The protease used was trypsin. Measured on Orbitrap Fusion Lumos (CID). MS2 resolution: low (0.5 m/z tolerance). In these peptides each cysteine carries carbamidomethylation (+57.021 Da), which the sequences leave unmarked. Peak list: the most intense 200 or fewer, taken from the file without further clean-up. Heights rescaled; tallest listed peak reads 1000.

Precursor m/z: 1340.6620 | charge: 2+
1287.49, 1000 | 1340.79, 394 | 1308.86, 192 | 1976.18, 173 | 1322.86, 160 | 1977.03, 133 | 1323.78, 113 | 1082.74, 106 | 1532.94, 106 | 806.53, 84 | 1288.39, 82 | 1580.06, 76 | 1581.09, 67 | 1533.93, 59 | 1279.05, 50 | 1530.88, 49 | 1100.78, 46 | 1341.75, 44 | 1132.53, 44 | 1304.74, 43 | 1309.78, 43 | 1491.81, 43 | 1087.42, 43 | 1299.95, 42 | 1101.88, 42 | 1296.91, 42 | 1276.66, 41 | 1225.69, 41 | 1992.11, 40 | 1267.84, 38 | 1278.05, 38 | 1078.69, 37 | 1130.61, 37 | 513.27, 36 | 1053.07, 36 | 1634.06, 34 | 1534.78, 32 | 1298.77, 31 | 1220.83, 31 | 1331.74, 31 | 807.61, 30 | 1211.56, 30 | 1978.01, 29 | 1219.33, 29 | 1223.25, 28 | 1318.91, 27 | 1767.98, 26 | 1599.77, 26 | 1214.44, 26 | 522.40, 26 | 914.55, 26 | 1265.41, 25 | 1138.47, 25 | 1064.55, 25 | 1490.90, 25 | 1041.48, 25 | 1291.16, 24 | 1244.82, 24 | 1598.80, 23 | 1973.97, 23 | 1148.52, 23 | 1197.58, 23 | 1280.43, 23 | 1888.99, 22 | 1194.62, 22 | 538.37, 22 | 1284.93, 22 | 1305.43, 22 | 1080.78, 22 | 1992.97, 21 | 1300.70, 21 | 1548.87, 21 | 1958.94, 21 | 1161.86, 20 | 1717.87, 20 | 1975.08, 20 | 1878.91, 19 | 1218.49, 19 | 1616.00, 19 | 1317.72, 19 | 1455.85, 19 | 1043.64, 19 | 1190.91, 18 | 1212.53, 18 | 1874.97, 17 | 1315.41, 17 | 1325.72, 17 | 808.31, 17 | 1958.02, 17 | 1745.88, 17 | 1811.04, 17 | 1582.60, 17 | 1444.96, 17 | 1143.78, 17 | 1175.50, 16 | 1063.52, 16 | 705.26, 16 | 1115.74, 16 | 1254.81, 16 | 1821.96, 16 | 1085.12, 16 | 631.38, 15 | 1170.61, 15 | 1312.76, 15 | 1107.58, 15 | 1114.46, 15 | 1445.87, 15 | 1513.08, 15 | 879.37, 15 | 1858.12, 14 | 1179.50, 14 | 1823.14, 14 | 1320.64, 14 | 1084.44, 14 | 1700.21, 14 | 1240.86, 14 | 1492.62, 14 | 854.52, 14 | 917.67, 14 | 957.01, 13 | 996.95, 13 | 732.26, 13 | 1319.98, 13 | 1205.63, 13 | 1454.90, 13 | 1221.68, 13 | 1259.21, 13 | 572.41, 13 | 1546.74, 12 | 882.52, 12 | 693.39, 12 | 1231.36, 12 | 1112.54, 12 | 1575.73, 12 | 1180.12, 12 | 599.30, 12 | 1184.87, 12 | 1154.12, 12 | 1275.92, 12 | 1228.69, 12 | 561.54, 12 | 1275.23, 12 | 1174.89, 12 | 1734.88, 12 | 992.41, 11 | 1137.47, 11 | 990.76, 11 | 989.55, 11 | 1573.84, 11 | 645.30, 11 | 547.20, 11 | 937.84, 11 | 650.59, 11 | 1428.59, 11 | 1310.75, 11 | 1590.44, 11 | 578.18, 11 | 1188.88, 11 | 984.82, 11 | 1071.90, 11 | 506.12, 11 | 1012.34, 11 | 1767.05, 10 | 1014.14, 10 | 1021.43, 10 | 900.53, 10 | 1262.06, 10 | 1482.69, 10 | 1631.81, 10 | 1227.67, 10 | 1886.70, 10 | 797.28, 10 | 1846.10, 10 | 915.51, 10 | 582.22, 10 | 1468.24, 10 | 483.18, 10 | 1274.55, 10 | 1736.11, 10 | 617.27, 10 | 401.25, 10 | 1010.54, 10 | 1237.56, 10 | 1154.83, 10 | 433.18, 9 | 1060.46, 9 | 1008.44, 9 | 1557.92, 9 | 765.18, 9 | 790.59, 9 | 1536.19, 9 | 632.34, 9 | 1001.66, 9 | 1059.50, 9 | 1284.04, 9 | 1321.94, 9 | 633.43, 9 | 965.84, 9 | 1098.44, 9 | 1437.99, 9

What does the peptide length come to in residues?
Length: 24 residues.

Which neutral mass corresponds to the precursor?
2679.309 Da [(m/z − 1.00728) × 2].

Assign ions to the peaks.
y4 522.40, y7 806.53, y9 1082.74, y10 1197.58, y11 1298.77, y13 1532.94, y14 1634.06, y18 1976.18, b11 1148.52, b15 1598.80, b11-H2O 1130.61, p-H2O++ 1331.74, y7 isotope 807.61, y13 isotope 1533.93, b15 isotope 1599.77, y18 isotope 1977.03

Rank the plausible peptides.
GM[Oxidation]VLCKPGSTTPHTDFEGQVYVLK (0.99)

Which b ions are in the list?
b11 and b15.

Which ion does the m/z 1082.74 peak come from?
m/z 1082.74 is identified as y9, representing the last 9 residues (FEGQVYVLK), charge 1+.